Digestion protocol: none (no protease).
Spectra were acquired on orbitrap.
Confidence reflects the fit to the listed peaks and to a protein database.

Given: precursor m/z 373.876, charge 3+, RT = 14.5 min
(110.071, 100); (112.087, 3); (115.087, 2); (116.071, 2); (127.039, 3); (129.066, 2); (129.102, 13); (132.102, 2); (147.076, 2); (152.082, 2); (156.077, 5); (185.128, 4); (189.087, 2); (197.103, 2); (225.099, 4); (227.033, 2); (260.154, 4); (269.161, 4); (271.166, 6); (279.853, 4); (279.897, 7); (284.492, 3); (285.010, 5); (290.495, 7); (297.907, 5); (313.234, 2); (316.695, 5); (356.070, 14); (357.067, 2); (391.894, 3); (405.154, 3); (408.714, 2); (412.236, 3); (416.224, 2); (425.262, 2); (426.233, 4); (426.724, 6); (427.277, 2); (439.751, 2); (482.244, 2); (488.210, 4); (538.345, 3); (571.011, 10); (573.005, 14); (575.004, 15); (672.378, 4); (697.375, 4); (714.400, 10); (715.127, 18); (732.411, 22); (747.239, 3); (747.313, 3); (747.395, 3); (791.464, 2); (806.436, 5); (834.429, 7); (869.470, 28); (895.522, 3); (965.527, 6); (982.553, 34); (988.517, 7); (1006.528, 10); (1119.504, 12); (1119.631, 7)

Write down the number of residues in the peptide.
It contains 9 residues.

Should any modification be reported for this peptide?
No, none to report.

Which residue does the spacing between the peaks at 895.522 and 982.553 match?
For a gap of 87.031, the match is serine (S), with residue mass 87.032.

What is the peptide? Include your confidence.
HSSNRIRHL
Match confidence: 99%

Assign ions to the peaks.
imm H 110.071; imm R-NH3 112.087; y1 132.102; a2 197.103; b2 225.099; y2 269.161; y3 425.262; b7++ 426.233; y7-NH3++ 439.751; y4 538.345; y6-NH3 791.464; b7-NH3 834.429; y7 895.522; y8-NH3 965.527; y8 982.553; b8 988.517